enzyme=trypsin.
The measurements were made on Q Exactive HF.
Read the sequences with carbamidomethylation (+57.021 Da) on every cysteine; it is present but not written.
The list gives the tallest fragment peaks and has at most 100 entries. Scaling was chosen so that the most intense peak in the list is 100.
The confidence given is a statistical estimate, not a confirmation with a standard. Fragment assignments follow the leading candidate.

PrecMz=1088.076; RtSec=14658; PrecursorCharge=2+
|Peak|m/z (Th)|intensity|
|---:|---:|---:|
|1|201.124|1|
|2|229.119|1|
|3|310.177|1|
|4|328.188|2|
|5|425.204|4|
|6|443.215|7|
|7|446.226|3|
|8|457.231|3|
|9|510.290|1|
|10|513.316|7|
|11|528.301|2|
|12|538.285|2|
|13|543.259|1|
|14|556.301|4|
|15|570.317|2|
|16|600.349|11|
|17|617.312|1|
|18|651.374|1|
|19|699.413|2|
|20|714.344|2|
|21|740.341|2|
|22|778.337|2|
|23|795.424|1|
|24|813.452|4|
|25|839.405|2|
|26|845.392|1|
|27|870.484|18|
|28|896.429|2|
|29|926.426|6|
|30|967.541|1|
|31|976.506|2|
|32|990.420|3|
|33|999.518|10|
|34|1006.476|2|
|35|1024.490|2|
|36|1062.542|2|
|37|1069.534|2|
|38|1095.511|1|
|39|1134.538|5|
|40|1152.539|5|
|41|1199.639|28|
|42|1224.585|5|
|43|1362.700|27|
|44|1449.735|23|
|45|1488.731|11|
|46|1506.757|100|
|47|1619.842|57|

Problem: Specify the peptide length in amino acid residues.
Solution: 20 amino acid residues.

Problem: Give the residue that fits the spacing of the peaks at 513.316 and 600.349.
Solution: The step is 87.033; serine (S) has residue mass 87.032 and matches it.

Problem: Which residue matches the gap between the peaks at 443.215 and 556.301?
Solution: Gap 113.086: leucine or isoleucine (L/I), residue mass 113.084.

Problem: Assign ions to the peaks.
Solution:
y4+ 513.316
y5+ 600.349
y6+ 699.413
y7+ 813.452
y8+ 870.484
y9+ 999.518
y11+ 1199.639
y13+ 1449.735
y14+ 1506.757
y15+ 1619.842
b2+ 229.119
b3+ 328.188
b4+ 443.215
b5+ 556.301
b9+ 976.506
y10-NH3+ 1069.534
y14-H2O+ 1488.731
b3-H2O+ 310.177
b4-H2O+ 425.204
b5-H2O+ 538.285
b6-H2O+ 651.374
b8-H2O+ 795.424
a2+ 201.124
a5+ 528.301

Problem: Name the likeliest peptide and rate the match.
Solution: {"EVVDILGSYLSEGNVSPLQR": "secure"}